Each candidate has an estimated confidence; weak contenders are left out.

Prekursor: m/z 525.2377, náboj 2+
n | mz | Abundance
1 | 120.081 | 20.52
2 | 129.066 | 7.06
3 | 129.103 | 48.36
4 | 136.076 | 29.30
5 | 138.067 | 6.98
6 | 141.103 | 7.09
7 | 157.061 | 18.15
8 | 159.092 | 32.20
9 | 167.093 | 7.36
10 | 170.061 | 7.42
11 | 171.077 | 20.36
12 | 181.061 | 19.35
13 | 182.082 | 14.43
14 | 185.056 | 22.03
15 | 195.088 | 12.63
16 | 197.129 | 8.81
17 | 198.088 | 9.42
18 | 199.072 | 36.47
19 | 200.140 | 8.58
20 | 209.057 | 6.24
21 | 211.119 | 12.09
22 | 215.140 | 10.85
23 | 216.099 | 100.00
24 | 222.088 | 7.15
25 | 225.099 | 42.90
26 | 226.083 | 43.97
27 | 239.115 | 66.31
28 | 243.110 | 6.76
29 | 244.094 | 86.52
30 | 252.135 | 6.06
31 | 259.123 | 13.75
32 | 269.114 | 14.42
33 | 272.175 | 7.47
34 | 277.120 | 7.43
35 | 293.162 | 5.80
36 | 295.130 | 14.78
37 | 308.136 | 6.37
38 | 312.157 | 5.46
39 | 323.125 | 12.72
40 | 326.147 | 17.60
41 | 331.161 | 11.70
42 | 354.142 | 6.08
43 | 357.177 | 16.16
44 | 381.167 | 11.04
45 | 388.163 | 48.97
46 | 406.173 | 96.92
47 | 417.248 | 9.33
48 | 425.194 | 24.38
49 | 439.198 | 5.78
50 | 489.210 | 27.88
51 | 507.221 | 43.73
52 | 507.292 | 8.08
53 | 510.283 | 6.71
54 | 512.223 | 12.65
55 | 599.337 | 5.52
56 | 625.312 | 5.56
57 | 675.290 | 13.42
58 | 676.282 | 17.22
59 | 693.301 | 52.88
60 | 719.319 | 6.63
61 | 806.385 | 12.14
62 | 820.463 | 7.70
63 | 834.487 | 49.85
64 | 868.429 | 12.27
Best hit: NEIWTHSY - 0.99
Matched intensity: 61% | Cleavages seen: 6 of 7 | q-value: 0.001 | Protein: Folate receptor alpha (FOLR1, P15328) | Protein positions: 190-197 | Organism: Homo sapiens | Measured neutral mass: 1048.461 Da | Residues the ladder does not order: N1-E2
Assignments: 136.076 = imm. Y; 159.092 = imm. W; 182.082 = y1; 211.119 = int. TH-28; 216.099 = a2; 225.099 = int. HS; 226.083 = b2-18; 239.115 = int. TH; 244.094 = b2; 269.114 = y2; 308.136 = int. THS-18; 326.147 = int. THS; 357.177 = b3; 388.163 = y3-18; 406.173 = y3; 425.194 = int. WTH; 489.210 = y4-18; 507.221 = y4; 512.223 = int. WTHS; 675.290 = y5-18; 693.301 = y5; 806.385 = y6

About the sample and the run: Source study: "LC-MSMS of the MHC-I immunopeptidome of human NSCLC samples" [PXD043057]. The sample derives from Homo sapiens. Sample details: material: lung tumor tissue; clinical group: non-small cell lung carcinoma; extract: MHC class I immunoprecipitation (W6/32), eluted peptides. Which protease was used? None; the peptides were measured undigested. Measurements were performed with orbitrap as the instrument.